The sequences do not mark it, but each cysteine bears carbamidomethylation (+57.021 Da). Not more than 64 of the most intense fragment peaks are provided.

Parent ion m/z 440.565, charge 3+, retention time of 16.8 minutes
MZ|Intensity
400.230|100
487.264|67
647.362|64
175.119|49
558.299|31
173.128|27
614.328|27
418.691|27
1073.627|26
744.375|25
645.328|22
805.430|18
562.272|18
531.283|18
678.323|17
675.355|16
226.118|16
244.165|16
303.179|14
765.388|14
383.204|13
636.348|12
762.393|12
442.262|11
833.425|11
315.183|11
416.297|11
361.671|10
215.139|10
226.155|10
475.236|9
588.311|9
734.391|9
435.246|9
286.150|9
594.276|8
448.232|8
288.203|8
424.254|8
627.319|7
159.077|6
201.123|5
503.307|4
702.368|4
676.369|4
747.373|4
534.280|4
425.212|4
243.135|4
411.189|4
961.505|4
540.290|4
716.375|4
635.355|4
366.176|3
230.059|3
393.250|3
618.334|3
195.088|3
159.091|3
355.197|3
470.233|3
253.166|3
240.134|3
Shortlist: {"GSFRGGLSASPQR": "very strong, 99%"}
Modified residues: none
Elemental formula: C55H90N20O18
Calculated monoisotopic mass: 1318.6742 Da
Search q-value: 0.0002
Measured neutral mass: 1318.673 Da
Fragment ions: internal-SA 159.077, internal-LS-CO 173.128, y1 175.119, internal-LS 201.123, internal-PQ 226.118, y2-NH3 286.150, y2 303.179, y3-NH3 383.204, y3 400.230, b4 448.232, y4-NH3 470.233, y4 487.264, a6 534.280, y5-H2O 540.290, y5 558.299, b6 562.272, y11++ 588.311, y6-H2O 627.319, y6 645.328, a7 647.362, b7 675.355, a8 734.391, b8-H2O 744.375, b8 762.393, a9 805.430, b9 833.425

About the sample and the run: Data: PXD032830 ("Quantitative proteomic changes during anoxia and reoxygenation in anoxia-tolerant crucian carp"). Sample details: organism: Carassius carassius. Peptides were generated by digestion with trypsin. The experiment used Q Exactive as its mass spectrometer.